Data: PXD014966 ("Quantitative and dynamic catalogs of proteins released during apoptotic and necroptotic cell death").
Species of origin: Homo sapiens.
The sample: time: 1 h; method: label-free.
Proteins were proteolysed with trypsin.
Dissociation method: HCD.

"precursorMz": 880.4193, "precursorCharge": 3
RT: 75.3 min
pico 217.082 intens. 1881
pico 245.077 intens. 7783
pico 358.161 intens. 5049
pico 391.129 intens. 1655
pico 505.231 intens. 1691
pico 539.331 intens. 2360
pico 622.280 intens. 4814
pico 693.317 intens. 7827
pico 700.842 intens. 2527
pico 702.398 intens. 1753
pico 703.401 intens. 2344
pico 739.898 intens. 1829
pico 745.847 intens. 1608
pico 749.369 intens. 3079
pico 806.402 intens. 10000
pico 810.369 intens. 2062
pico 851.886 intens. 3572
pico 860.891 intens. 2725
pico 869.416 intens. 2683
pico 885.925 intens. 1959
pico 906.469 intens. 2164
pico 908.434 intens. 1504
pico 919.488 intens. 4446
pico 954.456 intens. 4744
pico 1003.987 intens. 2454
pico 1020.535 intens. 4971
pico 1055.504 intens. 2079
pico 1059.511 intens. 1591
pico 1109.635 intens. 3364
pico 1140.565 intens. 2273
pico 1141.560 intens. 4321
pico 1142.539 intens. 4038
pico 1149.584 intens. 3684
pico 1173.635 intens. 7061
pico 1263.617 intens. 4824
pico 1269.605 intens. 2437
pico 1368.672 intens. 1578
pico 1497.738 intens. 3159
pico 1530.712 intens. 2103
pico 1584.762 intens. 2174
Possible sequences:
1) DEIFQVHWSPHNETILASSGTDR (99%)
Mods: none; Chemical formula: C115H171N33O39; Calculated mass: 2638.2412 Da; Error: -1.9 ppm; Share of listed intensity explained: 77%; Backbone bonds with an ion: 16 of 22; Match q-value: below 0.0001; Source protein: Histone-binding protein RBBP7 (RBBP7, Q16576); Protein positions: 317-339; Protein's organism: Homo sapiens
Peak assignments: 217.082 = a2+, 245.077 = b2+, 358.161 = b3+, 505.231 = b4+, 622.280 = y6+, 693.317 = y7+, 700.842 = y13++, 745.847 = b12++, 749.369 = y14++, 806.402 = y8+, 810.369 = b13++, 851.886 = b14-H2O++, 860.891 = b14++, 869.416 = b7+, 885.925 = y16++, 908.434 = b15-H2O++, 919.488 = y9+, 954.456 = y17++, 1003.987 = y18++, 1020.535 = y10+, 1055.504 = b8+, 1059.511 = y19-NH3++, 1141.560 = y20++, 1142.539 = b9+, 1149.584 = y11+, 1263.617 = y12+, 1497.738 = y14+, 1584.762 = y15+